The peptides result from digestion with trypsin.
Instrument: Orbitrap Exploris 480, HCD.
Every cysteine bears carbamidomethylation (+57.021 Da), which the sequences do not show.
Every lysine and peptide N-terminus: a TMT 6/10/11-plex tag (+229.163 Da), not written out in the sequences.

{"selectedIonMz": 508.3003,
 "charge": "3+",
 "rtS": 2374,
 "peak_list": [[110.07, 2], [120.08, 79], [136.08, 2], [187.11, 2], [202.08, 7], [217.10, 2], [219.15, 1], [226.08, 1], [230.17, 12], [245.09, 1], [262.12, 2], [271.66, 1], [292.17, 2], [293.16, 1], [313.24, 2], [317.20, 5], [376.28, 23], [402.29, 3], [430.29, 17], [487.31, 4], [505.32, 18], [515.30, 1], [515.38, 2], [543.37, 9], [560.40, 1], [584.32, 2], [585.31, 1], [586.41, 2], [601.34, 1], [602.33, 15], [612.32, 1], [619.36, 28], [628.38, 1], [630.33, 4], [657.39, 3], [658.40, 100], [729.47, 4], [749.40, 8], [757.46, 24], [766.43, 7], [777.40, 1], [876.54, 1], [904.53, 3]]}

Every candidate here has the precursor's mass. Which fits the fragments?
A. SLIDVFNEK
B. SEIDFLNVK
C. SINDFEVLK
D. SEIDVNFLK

SLIDVFNEK (A). The counts of b and y ions that match are 10 for A, 2 for B, 3 for C and 2 for D.

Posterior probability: 0.99
Labelled peaks: y(1) = 376.28, y(2) = 505.32, y(3) = 619.36, y(4) = 766.43, b(1) = 317.20, b(2) = 430.29, b(3) = 543.37, b(4) = 658.40, b(5) = 757.46, b(6) = 904.53, y(2)-H2O = 487.31, y(3)-NH3 = 602.33, y(4)-NH3 = 749.40, a(2) = 402.29, a(3) = 515.38, a(5) = 729.47, a(6) = 876.54, internal FN = 262.12, F immonium = 120.08, whole tag = 230.17